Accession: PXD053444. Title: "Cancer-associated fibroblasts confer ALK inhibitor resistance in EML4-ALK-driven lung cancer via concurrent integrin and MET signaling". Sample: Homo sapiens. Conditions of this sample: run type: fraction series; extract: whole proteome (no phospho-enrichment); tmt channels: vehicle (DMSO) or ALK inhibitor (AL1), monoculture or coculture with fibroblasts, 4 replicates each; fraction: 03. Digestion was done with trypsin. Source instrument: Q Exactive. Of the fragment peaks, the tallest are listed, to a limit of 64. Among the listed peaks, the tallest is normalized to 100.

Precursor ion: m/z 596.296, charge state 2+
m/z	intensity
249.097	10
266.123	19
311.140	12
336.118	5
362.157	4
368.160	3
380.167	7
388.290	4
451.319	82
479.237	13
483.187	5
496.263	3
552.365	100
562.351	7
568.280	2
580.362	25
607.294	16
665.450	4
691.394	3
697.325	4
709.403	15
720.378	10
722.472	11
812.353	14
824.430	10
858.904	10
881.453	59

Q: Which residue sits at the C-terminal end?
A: It is lysine (K).

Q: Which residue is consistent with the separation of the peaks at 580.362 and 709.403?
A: The gap equals 129.041 and corresponds to glutamate (E), which has a residue mass of 129.043.

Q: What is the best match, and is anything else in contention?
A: FYGDEEK[+304.2071]
Match confidence: firm

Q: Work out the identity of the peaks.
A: 311.14 = b2 | 336.12 = int YGD | 368.16 = b3 | 451.32 = y1 | 483.19 = b4 | 562.35 = y2-H2O | 580.36 = y2 | 691.39 = y3-H2O | 709.40 = y3 | 824.43 = y4 | 881.45 = y5

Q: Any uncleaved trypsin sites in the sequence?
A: It has none.

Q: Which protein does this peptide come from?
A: Calreticulin (CALR, P27797), residues 56 to 62.